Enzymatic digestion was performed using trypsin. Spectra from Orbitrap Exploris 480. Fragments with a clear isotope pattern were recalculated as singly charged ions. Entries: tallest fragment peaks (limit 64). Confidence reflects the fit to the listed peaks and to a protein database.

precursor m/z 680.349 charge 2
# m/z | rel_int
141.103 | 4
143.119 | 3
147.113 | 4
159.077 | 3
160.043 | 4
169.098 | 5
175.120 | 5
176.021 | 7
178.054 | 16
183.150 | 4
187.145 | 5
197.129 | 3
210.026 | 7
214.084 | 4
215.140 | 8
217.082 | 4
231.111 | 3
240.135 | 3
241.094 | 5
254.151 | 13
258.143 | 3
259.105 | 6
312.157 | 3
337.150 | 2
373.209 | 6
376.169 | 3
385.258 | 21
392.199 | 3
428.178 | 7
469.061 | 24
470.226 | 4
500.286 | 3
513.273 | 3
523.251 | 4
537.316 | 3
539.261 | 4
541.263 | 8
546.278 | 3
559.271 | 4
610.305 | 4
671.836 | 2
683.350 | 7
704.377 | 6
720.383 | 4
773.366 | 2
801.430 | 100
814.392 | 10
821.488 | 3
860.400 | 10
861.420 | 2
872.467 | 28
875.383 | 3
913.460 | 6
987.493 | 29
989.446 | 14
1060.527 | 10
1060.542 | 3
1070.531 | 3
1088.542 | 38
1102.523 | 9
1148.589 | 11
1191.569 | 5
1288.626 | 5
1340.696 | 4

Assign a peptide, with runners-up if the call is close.
  GTITDAPGFDPLR (prob. 99%)

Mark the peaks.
{"801.43": "y7", "1088.54": "y10", "987.49": "y9", "872.47": "y8", "385.26": "y3", "254.15": "b3-H2O", "541.26": "b6-H2O", "215.14": "TI internal", "704.38": "y6", "373.21": "b4", "175.12": "y1", "169.10": "AP internal", "187.15": "TI-CO internal", "141.10": "AP-CO internal", "470.23": "b5-H2O", "217.08": "TD internal", "559.27": "b6", "159.08": "b2", "500.29": "y4", "1070.53": "y10-H2O", "197.13": "TI-H2O internal", "671.84": "precursor-NH3 2+"}

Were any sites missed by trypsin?
None.

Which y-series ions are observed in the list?
y1, y3, y4, y6, y7, y8, y9 and y10.

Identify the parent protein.
Annexin A11 (ANXA11, P50995), residues 192 to 204.